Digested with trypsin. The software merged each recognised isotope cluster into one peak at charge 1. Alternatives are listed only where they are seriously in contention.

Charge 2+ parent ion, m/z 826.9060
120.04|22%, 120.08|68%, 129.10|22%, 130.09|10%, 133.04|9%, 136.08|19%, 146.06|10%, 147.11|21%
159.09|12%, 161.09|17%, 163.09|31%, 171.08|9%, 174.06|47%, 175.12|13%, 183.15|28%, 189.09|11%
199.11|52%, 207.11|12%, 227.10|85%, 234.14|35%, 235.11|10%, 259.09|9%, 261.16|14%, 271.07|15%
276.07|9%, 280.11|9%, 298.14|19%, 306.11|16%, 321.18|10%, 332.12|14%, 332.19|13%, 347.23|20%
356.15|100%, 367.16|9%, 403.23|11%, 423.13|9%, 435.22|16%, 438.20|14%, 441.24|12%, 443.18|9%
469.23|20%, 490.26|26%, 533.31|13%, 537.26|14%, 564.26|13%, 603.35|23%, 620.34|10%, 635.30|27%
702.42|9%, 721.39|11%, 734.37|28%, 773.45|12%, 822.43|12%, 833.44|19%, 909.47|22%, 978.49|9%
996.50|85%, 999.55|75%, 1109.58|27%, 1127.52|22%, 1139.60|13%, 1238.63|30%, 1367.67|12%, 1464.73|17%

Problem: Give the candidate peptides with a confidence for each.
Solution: TSPEEISSTTSWLSK (99%)

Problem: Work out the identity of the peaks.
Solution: y1-H2O 129.10, y1-NH3 130.09, y1 147.11, Imm-W 159.09, a2 161.09, b2-H2O 171.08, b2 189.09, y2 234.14, y3 347.23, internal-PEE 356.15, internal-SPEE 443.18, internal-PEEI 469.23, y4 533.31, y5 620.34, y6 721.39, y7 822.43, y8 909.47, y9-H2O 978.49, y9 996.50, y10 1109.58, y11 1238.63, y12 1367.67, y13 1464.73

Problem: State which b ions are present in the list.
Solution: b2.